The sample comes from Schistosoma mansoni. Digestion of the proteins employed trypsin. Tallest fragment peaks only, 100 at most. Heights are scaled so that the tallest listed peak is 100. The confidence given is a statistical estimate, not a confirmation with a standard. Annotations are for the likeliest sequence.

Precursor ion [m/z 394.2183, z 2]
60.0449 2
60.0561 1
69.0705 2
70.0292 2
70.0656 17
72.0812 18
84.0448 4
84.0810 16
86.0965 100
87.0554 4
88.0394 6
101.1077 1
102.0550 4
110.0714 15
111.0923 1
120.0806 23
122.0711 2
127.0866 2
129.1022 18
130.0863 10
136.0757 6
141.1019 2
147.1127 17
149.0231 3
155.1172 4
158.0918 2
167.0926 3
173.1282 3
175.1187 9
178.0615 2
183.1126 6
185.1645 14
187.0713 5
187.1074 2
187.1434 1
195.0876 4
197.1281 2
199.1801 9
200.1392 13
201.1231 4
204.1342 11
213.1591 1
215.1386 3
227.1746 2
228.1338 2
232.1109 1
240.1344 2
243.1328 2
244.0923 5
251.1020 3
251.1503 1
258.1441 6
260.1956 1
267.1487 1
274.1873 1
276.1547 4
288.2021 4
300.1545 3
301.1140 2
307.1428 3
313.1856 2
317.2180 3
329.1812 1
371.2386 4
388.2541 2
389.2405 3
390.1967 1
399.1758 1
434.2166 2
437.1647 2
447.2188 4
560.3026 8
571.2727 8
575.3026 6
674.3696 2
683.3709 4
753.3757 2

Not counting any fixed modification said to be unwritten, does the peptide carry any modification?
The answer is no.

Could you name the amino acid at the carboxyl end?
Lysine, K.

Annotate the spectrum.
147.1127,y1 +K
204.1342,y2 +G
317.2180,y3 +I
388.2541,y4 +A
560.3026,y6 +GD
228.1338,b2 +NL
129.1022,y1-H2O
130.0863,y1-NH3
187.1074,y2-NH3
87.0554,a1
200.1392,a2
244.0923,int(GDA)
300.1545,int(DAI)
84.0810,immonium K-NH3
86.0965,immonium L/I
88.0394,immonium D
101.1077,immonium K

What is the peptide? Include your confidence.
NLGDAIGK [fairly high, 95%]